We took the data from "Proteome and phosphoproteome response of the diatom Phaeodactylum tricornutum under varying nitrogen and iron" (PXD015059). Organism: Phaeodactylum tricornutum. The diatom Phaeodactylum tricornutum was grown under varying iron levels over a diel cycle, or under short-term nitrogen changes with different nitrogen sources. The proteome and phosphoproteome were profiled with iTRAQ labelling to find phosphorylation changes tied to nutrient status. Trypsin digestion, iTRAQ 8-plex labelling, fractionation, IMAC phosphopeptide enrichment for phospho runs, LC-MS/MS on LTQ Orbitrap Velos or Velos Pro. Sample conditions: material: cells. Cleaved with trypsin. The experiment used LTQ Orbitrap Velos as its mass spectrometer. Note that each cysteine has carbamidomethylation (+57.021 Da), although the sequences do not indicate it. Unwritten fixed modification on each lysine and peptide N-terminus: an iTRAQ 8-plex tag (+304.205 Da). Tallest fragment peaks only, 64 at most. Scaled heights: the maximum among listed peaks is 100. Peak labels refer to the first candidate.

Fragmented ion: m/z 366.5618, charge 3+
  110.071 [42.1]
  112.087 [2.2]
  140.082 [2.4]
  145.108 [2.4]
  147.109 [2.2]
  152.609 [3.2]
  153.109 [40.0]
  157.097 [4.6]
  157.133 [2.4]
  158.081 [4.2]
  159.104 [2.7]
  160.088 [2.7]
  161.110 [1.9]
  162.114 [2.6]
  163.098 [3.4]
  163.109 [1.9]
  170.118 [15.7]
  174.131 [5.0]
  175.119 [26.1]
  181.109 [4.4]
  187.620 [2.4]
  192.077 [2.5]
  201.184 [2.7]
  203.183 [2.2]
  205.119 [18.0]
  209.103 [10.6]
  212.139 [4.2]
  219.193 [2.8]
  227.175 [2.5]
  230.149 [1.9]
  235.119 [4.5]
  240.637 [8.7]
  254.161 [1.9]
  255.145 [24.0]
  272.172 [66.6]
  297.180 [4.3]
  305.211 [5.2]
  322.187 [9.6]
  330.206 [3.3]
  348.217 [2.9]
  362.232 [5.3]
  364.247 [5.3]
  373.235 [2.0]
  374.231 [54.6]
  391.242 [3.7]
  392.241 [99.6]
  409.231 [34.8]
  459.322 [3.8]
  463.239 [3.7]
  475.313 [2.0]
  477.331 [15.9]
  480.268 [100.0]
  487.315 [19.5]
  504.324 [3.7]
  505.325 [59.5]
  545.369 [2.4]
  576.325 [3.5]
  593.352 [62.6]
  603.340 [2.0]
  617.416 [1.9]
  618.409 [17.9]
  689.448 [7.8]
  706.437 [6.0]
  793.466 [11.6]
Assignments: 110.071 is immonium H, 112.087 is immonium R-17, 175.119 is y1, 181.109 is AH-28 internal, 205.119 is y3(2+), 209.103 is AH internal, 227.175 is IL internal, 235.119 is HP internal, 240.637 is y4(2+), 254.161 is y2-18, 255.145 is y2-17, 272.172 is y2, 297.180 is y5(2+), 305.211 is tag ion, 322.187 is LAH internal, 364.247 is a1, 392.241 is b1, 409.231 is y3, 463.239 is y4-17, 477.331 is a2, 480.268 is y4, 487.315 is b2-18, 505.325 is b2, 576.325 is y5-17, 593.352 is y5, 618.409 is b3, 689.448 is b4, 706.437 is y6
Shortlist: {"SILAHPR": "very strong"}
Modifications: only the fixed ones
Explained intensity: 76%
Backbone bonds with an ion: 6 of 6
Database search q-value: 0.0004
Protein's organism: Phaeodactylum tricornutum
Residues the ladder does not order: none